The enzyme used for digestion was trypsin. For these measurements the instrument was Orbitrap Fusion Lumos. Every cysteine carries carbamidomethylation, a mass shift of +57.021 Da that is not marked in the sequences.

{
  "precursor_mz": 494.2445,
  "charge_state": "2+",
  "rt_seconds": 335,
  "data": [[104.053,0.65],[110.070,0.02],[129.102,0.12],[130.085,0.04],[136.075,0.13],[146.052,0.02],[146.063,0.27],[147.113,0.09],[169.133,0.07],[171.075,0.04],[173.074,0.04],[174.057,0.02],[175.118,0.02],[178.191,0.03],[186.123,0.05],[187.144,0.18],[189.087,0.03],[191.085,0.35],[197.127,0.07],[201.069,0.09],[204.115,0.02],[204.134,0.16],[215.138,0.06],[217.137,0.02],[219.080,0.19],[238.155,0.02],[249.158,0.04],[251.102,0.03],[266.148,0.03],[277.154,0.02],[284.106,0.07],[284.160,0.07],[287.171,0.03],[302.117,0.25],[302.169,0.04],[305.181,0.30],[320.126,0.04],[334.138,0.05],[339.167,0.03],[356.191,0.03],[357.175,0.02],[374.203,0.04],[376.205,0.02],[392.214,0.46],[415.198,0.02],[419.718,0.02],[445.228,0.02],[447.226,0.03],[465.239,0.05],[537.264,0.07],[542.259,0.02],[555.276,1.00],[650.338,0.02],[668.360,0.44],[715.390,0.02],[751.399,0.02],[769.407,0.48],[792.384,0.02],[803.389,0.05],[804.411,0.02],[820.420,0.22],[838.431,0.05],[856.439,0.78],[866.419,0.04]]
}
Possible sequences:
1. MSTIYSTGK | very strong
Molecular formula: C42H70N10O15S
Theoretical neutral mass: 986.4743 Da
Mass error: +0.2 ppm
Explained intensity: 84%
Bond coverage: 8 of 8
Order not fixed by the main ion series: none
Peak labels: 104.053 imm. M, 129.102 y1-H2O, 130.085 y1-NH3, 136.075 imm. Y, 147.113 y1, 171.075 ST-H2O internal, 186.123 y2-H2O, 187.144 TI-CO internal, 189.087 ST internal, 191.085 a2, 197.127 TI-H2O internal, 201.069 b2-H2O, 204.134 y2, 215.138 TI internal, 219.080 b2, 249.158 IY-CO internal, 251.102 YS internal, 277.154 IY internal, 284.160 STI-H2O internal, 287.171 y3-H2O, 302.117 b3-H2O, 302.169 STI internal, 305.181 y3, 320.126 b3, 374.203 y4-H2O, 376.205 y7-H2O²⁺, 392.214 y4, 415.198 b4-H2O, 419.718 y8-H2O²⁺, 537.264 y5-H2O, 555.276 y5, 668.360 y6, 751.399 y7-H2O, 769.407 y7, 838.431 y8-H2O, 856.439 y8